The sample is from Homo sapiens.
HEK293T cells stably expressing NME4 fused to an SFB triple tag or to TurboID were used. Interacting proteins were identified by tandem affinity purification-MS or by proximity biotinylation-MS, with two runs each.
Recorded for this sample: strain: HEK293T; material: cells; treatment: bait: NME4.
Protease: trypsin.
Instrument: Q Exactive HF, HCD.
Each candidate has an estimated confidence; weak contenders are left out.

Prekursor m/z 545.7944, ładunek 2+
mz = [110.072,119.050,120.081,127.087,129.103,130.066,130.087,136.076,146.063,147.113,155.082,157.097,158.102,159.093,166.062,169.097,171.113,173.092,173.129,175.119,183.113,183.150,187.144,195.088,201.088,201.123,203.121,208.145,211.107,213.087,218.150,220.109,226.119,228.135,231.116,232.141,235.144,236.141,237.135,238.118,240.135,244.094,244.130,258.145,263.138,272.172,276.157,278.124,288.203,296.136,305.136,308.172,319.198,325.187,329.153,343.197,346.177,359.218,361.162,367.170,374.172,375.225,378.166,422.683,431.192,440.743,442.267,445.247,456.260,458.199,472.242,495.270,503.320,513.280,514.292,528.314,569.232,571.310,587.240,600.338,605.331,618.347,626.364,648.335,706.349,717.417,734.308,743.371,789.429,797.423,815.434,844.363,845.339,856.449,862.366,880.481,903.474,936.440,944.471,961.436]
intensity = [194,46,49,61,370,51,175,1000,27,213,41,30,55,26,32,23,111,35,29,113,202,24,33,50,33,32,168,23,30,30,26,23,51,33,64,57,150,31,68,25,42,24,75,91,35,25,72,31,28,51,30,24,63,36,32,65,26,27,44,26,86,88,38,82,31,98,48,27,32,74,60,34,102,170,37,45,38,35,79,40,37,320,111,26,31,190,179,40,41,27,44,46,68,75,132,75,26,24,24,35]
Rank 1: (-17.03)-QVYVDKVEK [0.99]
PTMs: cyclisation to pyroglutamate on the N-terminus
Molecular formula: C50H79N11O16
Mass error: +3.3 ppm
Explained intensity: 47%
Protein: Angiomotin (AMOT, Q4VCS5)
Position in protein: 597-605
Organism: Homo sapiens
Neutral mass: 1089.574 Da
Order not shown by the fragments: Q1-V2
Fragment annotation: y1 at 147.11; y2 at 276.16; y3 at 375.23; y4 at 503.32; y5 at 618.35; y6 at 717.42; y7 at 880.48; y7++ at 440.74; b2 at 211.11; b3 at 374.17; b7 at 815.43; b8 at 944.47; y1-H2O at 129.10; y1-NH3 at 130.09; y2-H2O at 258.15; y5-H2O at 600.34; b7-H2O at 797.42; a2 at 183.11; a3 at 346.18; internal-VDK at 343.20; internal-YVD at 378.17; internal-VDKV at 442.27; internal-DKVE at 472.24; imm Y at 136.08